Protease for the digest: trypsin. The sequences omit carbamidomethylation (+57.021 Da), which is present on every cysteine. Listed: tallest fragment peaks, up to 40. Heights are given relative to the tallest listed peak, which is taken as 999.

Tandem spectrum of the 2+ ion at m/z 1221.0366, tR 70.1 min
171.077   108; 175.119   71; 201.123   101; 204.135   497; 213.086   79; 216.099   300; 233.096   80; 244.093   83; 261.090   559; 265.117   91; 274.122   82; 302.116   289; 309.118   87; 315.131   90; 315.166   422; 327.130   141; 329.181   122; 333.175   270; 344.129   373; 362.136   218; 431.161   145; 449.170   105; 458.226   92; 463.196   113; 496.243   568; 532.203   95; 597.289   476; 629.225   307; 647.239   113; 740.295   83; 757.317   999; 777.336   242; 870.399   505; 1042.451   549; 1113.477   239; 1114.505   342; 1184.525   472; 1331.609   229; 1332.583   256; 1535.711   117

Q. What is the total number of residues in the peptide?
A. The peptide has 22 residues.

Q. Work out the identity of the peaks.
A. 204.14 is y2 +GK, 333.18 is y3 +E, 496.24 is y4 +Y, 597.29 is y5 +T, 757.32 is y6 +C, 870.40 is y7 +I, 1042.45 is y9 +GD, 1113.48 is y10 +A, 1184.53 is y11 +A, 1331.61 is y12 +F, 1535.71 is y14 +GF, 449.17 is b4, 777.34 is b7 +TNI, 315.17 is y3-H2O, 740.30 is y6-NH3, 171.08 is b2-H2O, 302.12 is b3-H2O, 431.16 is b4-H2O, 532.20 is b5-H2O, 647.24 is b6-NH3, 216.10 is int(TN), 233.10 is int(TM), 244.09 is int(AGD), 261.09 is int(ME), 265.12 is int(TY), 274.12 is int(IC), 315.13 is int(AAGD), 329.18 is int(TNI), 344.13 is int(TME-H2O), 362.14 is int(TME), 458.23 is int(ETNI)

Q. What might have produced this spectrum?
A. {"STMETNIEGFFAAGDICTYEGK": "almost certain, 99%"}

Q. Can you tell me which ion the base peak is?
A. That peak, m/z 757.317, is y6: the last 6 residues (CTYEGK), charge 1+.